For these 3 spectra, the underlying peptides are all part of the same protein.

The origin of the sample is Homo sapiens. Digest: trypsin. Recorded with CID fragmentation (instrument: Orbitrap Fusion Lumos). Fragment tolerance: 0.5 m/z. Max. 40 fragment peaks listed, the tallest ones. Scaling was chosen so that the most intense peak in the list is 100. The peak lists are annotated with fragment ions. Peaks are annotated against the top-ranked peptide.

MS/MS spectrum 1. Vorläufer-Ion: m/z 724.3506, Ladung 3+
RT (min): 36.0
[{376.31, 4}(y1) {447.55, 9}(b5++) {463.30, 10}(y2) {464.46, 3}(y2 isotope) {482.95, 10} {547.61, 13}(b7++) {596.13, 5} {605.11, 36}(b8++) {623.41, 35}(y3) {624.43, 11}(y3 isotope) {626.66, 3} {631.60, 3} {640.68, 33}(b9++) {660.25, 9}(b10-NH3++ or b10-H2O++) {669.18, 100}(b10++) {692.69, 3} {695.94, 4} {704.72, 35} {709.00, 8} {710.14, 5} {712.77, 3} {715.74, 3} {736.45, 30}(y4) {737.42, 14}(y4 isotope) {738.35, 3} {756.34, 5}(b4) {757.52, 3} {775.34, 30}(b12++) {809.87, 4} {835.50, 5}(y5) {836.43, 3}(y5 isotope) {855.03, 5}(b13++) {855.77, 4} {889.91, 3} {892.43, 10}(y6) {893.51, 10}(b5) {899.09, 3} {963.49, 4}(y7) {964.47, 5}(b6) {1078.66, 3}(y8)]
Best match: (+229.16)-HNC(+57.02)DHAEDAGVIC(+57.02)SK(+229.16), 0.99

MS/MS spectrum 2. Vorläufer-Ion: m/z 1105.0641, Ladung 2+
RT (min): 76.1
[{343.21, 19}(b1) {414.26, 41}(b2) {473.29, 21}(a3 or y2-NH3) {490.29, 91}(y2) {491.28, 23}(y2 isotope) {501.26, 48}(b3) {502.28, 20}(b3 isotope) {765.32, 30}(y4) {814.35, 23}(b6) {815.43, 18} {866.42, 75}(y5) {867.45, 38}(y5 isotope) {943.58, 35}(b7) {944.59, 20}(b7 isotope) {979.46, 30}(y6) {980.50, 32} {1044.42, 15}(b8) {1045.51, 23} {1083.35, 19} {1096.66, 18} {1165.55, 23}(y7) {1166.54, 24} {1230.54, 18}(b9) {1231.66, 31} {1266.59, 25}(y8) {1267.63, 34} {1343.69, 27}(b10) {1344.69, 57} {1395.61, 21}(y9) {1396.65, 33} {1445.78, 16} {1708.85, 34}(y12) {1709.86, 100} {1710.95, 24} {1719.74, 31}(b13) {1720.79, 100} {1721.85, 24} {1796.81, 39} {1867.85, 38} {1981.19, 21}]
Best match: (+229.16)-LASPSEETWITC(+57.02)DNK(+229.16), 0.99

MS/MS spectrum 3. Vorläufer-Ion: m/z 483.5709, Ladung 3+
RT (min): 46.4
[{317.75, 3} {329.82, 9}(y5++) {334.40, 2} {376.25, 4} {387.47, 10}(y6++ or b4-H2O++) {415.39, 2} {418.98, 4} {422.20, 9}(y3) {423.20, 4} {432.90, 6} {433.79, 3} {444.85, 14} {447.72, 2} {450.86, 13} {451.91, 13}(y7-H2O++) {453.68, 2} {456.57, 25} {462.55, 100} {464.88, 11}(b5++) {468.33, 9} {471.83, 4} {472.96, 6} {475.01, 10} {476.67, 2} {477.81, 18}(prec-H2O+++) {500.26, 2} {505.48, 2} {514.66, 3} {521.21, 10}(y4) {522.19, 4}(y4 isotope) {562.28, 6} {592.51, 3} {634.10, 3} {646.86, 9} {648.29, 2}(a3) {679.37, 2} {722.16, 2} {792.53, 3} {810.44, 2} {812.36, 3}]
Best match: (+229.16)-IWM(+15.99)DHVSC(+57.02)R, 0.90

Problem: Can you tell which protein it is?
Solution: Scavenger receptor cysteine-rich type 1 protein M130 (CD163, Q86VB7).

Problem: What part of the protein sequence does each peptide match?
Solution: IWMDHVSCR (113-121), HNCDHAEDAGVICSK (246-260), LASPSEETWITCDNK (914-928).

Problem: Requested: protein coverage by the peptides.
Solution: covered=39; length=1156 residues; coverage=3%